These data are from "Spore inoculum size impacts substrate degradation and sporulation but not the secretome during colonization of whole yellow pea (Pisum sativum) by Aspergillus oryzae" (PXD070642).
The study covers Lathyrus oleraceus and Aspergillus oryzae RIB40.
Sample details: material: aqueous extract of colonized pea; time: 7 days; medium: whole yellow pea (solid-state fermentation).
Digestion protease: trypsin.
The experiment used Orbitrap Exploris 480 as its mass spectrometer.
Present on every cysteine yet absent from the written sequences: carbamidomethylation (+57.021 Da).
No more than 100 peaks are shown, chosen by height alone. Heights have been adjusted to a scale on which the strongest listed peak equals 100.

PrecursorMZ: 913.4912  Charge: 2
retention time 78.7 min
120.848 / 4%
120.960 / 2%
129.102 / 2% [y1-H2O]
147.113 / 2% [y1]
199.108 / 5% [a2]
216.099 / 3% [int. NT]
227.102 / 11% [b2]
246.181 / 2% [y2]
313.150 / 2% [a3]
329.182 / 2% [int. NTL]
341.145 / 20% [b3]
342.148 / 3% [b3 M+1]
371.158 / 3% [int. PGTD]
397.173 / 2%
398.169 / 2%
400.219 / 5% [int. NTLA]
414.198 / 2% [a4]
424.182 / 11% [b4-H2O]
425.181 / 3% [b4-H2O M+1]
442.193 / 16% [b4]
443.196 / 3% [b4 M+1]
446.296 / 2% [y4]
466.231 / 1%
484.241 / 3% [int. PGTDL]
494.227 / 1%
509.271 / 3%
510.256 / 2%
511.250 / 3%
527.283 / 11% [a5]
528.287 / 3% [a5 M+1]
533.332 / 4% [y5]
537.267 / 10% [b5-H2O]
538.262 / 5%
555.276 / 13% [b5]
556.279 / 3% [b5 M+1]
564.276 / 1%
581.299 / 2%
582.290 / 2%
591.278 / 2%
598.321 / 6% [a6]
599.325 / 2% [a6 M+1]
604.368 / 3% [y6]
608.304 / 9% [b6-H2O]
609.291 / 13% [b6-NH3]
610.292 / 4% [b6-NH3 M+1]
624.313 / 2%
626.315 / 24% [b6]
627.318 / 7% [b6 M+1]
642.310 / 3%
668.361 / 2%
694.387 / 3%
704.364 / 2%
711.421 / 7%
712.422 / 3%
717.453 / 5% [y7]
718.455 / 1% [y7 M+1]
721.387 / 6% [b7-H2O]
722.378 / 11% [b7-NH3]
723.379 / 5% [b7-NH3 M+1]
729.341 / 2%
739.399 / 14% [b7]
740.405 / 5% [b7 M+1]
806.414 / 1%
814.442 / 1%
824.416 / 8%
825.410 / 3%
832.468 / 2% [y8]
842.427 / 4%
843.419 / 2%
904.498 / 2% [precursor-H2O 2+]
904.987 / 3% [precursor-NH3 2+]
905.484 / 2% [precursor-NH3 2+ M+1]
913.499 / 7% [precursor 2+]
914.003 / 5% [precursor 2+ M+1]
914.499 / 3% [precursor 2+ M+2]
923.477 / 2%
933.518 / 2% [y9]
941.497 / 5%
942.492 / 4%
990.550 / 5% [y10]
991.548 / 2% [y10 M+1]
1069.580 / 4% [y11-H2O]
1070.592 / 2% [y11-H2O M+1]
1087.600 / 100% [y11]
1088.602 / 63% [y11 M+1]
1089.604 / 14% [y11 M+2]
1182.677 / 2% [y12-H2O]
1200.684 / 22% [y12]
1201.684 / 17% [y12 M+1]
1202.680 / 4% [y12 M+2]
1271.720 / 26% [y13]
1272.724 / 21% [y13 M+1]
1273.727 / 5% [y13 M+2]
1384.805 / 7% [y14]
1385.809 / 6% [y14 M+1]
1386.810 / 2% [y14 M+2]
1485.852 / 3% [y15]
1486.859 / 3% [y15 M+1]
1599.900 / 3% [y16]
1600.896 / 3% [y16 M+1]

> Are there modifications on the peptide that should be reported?
None.

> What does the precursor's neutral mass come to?
By the relation M = (m/z − 1.00728) × 2, M is 1824.968 Da.

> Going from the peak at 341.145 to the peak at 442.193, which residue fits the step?
Peak-to-peak difference 101.048; matches threonine (T), residue mass 101.048.

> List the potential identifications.
PENTLALPGTDLASSIVK, probable

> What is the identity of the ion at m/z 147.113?
The ion y1 gives the peak at m/z 147.113; it corresponds to the last residue (K), charge 1+.

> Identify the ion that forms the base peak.
Ion: y11. m/z: 1087.600. Corresponds to the last 11 residues (PGTDLASSIVK), charge 1+.

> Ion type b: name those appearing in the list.
b2, b3, b4, b5, b6 and b7.

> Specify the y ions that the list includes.
y1, y2, y4, y5, y6, y7, y8, y9, y10, y11, y12, y13, y14, y15 and y16.